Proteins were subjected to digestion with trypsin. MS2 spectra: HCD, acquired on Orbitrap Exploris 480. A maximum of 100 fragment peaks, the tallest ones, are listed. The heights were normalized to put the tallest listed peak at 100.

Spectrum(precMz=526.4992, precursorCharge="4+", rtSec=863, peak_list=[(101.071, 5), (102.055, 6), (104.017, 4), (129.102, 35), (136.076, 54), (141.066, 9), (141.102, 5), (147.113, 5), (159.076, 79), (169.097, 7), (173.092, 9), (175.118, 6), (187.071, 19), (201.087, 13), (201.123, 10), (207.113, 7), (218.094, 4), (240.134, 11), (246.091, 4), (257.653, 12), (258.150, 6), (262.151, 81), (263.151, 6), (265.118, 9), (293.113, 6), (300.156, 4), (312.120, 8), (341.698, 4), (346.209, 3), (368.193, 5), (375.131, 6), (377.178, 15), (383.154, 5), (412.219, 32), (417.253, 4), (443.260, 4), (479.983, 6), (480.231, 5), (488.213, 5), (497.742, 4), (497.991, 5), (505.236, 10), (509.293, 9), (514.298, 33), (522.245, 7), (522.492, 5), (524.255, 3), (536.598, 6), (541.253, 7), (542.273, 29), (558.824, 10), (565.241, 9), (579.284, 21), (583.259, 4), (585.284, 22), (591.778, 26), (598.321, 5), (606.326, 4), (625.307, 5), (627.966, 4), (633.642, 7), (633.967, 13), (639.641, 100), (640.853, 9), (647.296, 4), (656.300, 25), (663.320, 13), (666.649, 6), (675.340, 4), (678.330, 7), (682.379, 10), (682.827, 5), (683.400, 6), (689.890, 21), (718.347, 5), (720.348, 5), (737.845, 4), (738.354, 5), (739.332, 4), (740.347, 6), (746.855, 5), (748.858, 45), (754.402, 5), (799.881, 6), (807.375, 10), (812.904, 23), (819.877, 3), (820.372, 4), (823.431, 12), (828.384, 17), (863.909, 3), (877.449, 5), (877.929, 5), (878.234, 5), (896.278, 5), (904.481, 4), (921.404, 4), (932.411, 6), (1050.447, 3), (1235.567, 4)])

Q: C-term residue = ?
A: R = arginine.

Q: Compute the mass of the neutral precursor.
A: It is 2101.968 Da, since (m/z − 1.00728) × 4 gives that value.

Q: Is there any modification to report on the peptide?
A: Modifications to report: none.

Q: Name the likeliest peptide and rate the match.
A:
1. DAYEKGKETARDAYQDSR - 99%

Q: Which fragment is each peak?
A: 175.118: y1, 262.151: y2, 377.178: y3, 505.236: y4, 739.332: y6, 541.253: y9(2+), 591.778: y10(2+), 656.300: y11(2+), 720.348: y12(2+), 748.858: y13(2+), 812.904: y14(2+), 542.273: y14(3+), 585.284: y15(3+), 639.641: y16(3+), 479.983: y16(4+), 663.320: y17(3+), 497.742: y17(4+), 187.071: b2, 625.307: b11(2+), 682.827: b12(2+), 718.347: b13(2+), 799.881: b14(2+), 863.909: b15(2+), 488.213: y4-17, 583.259: y10-17(2+), 647.296: y11-18(2+), 740.347: y13-17(2+), 159.076: a2, 522.245: precursor-17(4+), 173.092: internal TA, 265.118: internal YE-28, 293.113: internal YE, 443.260: internal EKGK, 101.071: Q immonium, 102.055: E immonium, 136.076: Y immonium, 480.231: y16(4+)+i, 497.991: y17(4+)+i, 522.492: precursor-17(4+)+i